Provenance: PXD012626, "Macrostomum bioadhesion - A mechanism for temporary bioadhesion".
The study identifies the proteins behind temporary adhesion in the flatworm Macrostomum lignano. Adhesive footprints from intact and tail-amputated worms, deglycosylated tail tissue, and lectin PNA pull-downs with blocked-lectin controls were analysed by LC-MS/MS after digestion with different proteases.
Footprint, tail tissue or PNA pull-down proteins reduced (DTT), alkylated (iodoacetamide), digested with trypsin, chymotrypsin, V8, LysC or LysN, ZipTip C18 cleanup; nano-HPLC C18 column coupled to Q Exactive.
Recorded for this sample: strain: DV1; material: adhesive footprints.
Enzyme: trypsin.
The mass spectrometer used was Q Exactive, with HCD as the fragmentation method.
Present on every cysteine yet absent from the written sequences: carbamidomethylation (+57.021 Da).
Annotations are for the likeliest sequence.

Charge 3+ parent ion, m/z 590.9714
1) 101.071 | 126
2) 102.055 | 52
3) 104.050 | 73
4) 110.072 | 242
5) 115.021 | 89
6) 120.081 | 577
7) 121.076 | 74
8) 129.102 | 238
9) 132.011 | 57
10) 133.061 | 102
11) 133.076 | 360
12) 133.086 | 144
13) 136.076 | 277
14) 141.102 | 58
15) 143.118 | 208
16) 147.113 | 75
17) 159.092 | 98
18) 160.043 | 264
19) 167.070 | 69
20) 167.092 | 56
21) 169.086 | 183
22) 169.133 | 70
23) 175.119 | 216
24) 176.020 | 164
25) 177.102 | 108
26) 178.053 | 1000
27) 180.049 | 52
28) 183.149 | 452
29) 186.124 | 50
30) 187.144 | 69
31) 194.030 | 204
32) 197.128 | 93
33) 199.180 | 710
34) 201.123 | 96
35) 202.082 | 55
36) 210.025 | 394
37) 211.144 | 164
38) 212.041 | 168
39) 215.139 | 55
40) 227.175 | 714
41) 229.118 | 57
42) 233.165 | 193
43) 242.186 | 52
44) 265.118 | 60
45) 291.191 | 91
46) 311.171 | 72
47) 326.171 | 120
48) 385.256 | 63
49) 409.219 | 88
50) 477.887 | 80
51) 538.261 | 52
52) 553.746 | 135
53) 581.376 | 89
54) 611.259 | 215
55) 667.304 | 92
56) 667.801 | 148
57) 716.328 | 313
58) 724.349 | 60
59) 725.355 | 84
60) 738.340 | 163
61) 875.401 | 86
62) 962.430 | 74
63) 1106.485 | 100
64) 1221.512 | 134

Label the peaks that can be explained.
102.06: imm. E, 110.07: imm. H, 136.08: imm. Y, 175.12: y1, 199.18: a2, 227.18: b2, 326.17: PLD internal, 409.22: y3, 477.89: y13+++, 538.26: y4, 553.75: y10++, 611.26: y11++, 667.30: y5, 667.80: y12++, 716.33: y13++, 738.34: y6, 875.40: y7, 962.43: y8, 1106.49: y10, 1221.51: y11

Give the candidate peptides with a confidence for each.
ILIPLDGSSHAEEAYR
Confidence: 0.99